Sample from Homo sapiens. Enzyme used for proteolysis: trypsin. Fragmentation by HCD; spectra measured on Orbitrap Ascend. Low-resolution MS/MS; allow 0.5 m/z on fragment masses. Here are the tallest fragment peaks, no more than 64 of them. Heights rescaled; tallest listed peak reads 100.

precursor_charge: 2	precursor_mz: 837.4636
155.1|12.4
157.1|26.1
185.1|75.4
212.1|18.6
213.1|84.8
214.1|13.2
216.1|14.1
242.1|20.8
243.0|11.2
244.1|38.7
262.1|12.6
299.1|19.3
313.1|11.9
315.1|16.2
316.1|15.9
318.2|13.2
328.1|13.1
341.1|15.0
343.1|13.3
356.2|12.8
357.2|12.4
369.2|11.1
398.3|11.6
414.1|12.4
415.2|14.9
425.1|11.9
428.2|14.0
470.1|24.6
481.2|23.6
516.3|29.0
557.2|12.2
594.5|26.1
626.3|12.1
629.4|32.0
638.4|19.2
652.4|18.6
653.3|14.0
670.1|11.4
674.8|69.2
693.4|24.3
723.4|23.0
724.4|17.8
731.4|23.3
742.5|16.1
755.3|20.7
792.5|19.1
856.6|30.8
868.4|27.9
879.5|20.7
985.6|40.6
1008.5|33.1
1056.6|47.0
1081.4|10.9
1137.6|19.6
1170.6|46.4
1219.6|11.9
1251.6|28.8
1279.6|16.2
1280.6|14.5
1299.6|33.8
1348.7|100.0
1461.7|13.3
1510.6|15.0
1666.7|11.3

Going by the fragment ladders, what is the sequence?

Precursor m/z 837.4636, charge 2+, neutral mass 1672.913 Da.

y ions, from the C-terminus, starting at water plus a proton (19.018):
y(n) 155.1: +136.1 = an unresolved gap
y(n) 318.2: +163.1 = Y
y(n) 481.2: +163.0 = Y
y(n) 594.5: +113.3 = L/I
y(n) 693.4: +98.9 = V
y(n) 792.5: +99.1 = V
y(n) 879.5: +87.0 = S
y(n) 1008.5: +129.0 = E
y(n) 1137.6: +129.1 = E
y(n) 1251.6: +114.0 = N
y(n) 1348.7: +97.1 = P
y(n) 1461.7: +113.0 = L/I
Remainder from the last y ion to MH+: 212.2 = perhaps D + P, or L/I + V (order unknown)

Putting the steps together: [gap 212.2]LPNEESVVLYY[gap 136.1]. This is not a full sequence. Each L may be isoleucine.

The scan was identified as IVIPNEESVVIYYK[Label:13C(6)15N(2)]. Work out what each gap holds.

IV weighs 212.152, for the gap of 212.2.
K[Label:13C(6)15N(2)] weighs 136.109, for the gap of 136.1.
Calculated mass 1672.917 Da; observed 1672.913 Da.

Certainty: confident, 99%
Peak assignments:
1348.7 → y11
213.1 → b2
185.1 → a2
674.8 → y11++
1008.5 → y8
1251.6 → y10
594.5 → y4
693.4 → y5
481.2 → y3
731.4 → y12++
879.5 → y7
1137.6 → y9
638.4 → a6
792.5 → y6
1461.7 → y12
318.2 → y2
155.1 → y1
626.3 → y10++